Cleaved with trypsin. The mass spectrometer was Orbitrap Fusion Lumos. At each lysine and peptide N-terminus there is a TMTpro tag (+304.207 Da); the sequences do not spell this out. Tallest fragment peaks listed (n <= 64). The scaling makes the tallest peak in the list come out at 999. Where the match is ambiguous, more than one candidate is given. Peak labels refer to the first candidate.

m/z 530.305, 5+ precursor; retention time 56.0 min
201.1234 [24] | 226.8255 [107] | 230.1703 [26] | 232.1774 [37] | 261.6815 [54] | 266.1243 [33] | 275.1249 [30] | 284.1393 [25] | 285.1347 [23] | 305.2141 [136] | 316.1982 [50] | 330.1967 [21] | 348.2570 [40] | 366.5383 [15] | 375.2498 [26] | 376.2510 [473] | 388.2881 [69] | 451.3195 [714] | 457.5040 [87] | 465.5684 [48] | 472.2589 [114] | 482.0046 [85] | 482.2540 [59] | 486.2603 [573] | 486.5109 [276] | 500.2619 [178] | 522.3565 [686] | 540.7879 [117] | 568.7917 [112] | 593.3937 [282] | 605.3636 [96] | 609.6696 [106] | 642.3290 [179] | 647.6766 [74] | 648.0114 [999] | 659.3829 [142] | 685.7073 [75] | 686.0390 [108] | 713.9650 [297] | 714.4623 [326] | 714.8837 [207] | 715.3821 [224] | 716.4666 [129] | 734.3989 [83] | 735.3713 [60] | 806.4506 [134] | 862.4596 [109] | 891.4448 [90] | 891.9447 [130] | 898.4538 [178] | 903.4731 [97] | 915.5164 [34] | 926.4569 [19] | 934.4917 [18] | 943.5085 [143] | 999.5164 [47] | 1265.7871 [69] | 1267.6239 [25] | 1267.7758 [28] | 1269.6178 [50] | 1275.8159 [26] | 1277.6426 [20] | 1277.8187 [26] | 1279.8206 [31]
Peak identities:
m/z 451.3195: y(1) +K
m/z 522.3565: y(2) +A
m/z 261.6815: y(2)++
m/z 593.3937: y(3) +A
m/z 376.2510: b(1) +A
m/z 659.3829: b(3) +PW
m/z 806.4506: b(4) +F
m/z 943.5085: b(5) +H
m/z 472.2589: b(5)++
m/z 540.7879: b(6)++ +H
m/z 465.5684: b(9)+++ +QEG
m/z 609.6696: b(10)+++ +K
m/z 648.0114: b(11)+++ +D
m/z 685.7073: b(12)+++ +I
m/z 348.2570: a(1)
m/z 915.5164: a(5)
m/z 266.1243: int. HQ
m/z 275.1249: int. HH
m/z 284.1393: int. PW
m/z 285.1347: int. FH
m/z 734.3989: int. EGKD
m/z 305.2141: whole tag
m/z 686.0390: b(12)+++ isotope
Best hit: APWFHHQEGKDIAAK
Assignment confidence: 99%
Mods: only the fixed ones
Theoretical neutral mass: 2646.4852 Da
Order not fixed by the main ion series: P2-W3, Q7-G9